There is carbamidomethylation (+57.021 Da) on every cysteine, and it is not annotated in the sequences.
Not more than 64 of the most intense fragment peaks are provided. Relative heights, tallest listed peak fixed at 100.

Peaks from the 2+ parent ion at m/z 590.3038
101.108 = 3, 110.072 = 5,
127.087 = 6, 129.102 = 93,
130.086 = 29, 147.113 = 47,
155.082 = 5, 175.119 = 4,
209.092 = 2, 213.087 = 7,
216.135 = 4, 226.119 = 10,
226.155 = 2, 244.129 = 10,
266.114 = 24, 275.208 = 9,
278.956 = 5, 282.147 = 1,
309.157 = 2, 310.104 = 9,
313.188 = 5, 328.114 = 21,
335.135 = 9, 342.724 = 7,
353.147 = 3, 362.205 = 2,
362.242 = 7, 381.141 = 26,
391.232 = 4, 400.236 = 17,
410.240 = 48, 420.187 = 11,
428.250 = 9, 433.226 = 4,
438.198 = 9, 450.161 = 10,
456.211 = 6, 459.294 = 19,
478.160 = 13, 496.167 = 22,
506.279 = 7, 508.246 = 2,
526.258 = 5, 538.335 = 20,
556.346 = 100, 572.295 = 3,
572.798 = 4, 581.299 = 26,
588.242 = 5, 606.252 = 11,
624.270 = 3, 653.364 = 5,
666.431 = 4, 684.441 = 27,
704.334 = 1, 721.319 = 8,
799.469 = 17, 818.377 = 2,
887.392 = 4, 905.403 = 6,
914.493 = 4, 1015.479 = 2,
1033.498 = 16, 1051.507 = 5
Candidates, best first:
  (pyro)-QGPDDKPPSKK, probability 0.99
Elemental formula: C51H82N14O18; Calculated mass: 1178.5932 Da; Explained intensity: 86%; From protein: A-kinase anchor protein 3 (AKAP3, O75969); Position in protein: 228-238; Order not fixed by the main ion series: Q1-G2
Marked peaks: 101.108 is imm. K | 127.087 is int(GP-CO) | 129.102 is y1-H2O | 130.086 is y1-NH3 | 147.113 is y1 | 155.082 is int(GP) | 213.087 is int(PD) | 216.135 is int(SK) | 226.155 is int(KP) | 244.129 is int(DK) | 266.114 is b3 | 275.208 is y2 | 282.147 is int(PPS) | 313.188 is int(PSK) | 328.114 is int(PDD) | 342.724 is y6++ | 353.147 is a4 | 362.242 is y3 | 381.141 is b4 | 391.232 is y7-H2O++ | 400.236 is y7++ | 410.240 is int(KPPS) | 456.211 is int(PDDK) | 459.294 is y4 | 478.160 is b5-H2O | 496.167 is b5 | 506.279 is y9++ | 508.246 is b10-H2O++ | 538.335 is y5-H2O | 556.346 is y5 | 581.299 is precursor-H2O++ | 606.252 is b6-H2O | 624.270 is b6 | 666.431 is y6-H2O | 684.441 is y6 | 721.319 is b7 | 799.469 is y7 | 818.377 is b8 | 887.392 is b9-H2O | 905.403 is b9 | 914.493 is y8 | 1015.479 is b10-H2O | 1033.498 is b10

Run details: Organism: Homo sapiens. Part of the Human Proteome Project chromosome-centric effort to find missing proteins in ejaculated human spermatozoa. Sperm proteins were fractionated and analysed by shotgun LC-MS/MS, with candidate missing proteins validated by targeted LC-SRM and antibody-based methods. Sample conditions: material: ejaculated spermatozoa. The protein sample was treated with trypsin for digestion. Fragmentation type: HCD.